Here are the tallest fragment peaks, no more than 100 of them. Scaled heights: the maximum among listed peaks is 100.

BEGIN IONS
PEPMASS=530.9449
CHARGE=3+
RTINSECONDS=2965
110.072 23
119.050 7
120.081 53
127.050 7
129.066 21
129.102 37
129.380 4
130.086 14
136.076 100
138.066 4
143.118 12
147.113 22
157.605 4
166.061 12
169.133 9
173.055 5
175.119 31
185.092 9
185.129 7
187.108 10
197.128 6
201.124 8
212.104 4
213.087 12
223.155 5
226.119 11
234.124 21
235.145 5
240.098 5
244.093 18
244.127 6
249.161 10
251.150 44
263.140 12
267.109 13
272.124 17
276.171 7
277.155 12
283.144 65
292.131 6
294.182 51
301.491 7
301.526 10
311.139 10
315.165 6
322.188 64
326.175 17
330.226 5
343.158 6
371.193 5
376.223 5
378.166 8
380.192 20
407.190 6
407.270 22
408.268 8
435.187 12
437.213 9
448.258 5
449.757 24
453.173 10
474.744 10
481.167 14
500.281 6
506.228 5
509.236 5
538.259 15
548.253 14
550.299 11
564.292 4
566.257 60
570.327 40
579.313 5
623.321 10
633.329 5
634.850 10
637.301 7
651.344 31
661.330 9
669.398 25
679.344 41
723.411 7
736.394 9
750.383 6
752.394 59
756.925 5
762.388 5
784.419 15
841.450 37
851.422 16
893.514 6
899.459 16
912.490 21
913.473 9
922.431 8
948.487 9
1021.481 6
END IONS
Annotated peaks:
imm. H: 110.07
imm. F: 120.08
int. AG: 129.07
y1-H2O: 129.10
y1-NH3: 130.09
imm. Y: 136.08
y1: 147.11
int. GD: 173.06
int. IA: 185.13
a2: 223.16
int. VY-CO: 235.15
int. AGD: 244.09
b2: 251.15
int. VY: 263.14
int. HE: 267.11
int. GDV: 272.12
y2-H2O: 276.17
y2-NH3: 277.16
y2: 294.18
int. EGIA: 371.19
int. VYL: 376.22
int. DVY: 378.17
b3: 380.19
y3: 407.27
int. GDVY: 435.19
int. HEEG: 453.17
b4: 509.24
a5: 538.26
b5-H2O: 548.25
b5: 566.26
y4: 570.33
a6: 651.34
b6-H2O: 661.33
y5: 669.40
b6: 679.34
b7: 750.38
y6: 784.42
y7: 841.45
y8: 912.49
b9: 922.43
b10: 1021.48
Assignment: LHEEGIAGDVYLFK
ID confidence: 0.99
Chemical formula: C74H111N17O22
Precursor error: +2.5 ppm
Bond coverage: 12 of 13
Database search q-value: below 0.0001
Protein match: Pup--protein ligase (pafA, A0ABY6I4L8)
Location: 97-110
Measured neutral mass: 1589.813 Da
Order not fixed by the main ion series: L1-H2

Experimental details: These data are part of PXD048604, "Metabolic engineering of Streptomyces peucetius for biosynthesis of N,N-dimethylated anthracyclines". Species sampled: Streptomyces peucetius subsp. caesius. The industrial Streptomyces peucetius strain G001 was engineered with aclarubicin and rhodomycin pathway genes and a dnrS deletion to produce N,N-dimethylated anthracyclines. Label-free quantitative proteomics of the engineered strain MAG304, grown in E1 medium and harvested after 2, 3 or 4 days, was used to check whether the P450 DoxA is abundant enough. The peptides result from digestion with trypsin. The instrument was Q Exactive HF, and the fragmentation method was HCD.